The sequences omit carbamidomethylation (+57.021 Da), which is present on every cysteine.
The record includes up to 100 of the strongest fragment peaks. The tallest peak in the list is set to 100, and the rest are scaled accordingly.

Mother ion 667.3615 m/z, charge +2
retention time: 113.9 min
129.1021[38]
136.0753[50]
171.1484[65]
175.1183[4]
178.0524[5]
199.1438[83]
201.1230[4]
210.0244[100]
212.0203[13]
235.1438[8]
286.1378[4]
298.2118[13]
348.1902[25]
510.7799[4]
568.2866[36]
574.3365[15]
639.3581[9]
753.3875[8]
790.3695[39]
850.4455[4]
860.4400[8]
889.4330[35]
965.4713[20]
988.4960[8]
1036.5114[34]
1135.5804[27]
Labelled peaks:
574.3365: y(5)
850.4455: y(7) +FE
965.4713: y(8) +D
1036.5114: y(9) +A
1135.5804: y(10) +V
568.2866: y(10)^2
199.1438: b(2) +VV
298.2118: b(3) +V
129.1021: y(1)-H2O
201.1230: y(2)-NH3
171.1484: a(2)
286.1378: VAD internal
First choice: VVVADFEPMKAK (confidence 99%)
Mods: none
Formula: C61H100N14O17S
Monoisotopic mass: 1332.7112 Da
Precursor error: -2.0 ppm
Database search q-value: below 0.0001
Source protein: NAD-specific glutamate dehydrogenase (gdhB, Q88L55)
Precursor neutral mass: 1332.708 Da

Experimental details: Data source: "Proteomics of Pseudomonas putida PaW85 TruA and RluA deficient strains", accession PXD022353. Sample from Pseudomonas putida KT2440. Recorded for this sample: strain: PaW85 (KT2440 isogenic); material: whole cells; genotype: rluA deletion; medium: M9 glucose + casamino acids; time: mid-log phase. The protease here was trypsin. The instrument in this experiment was LTQ Orbitrap XL.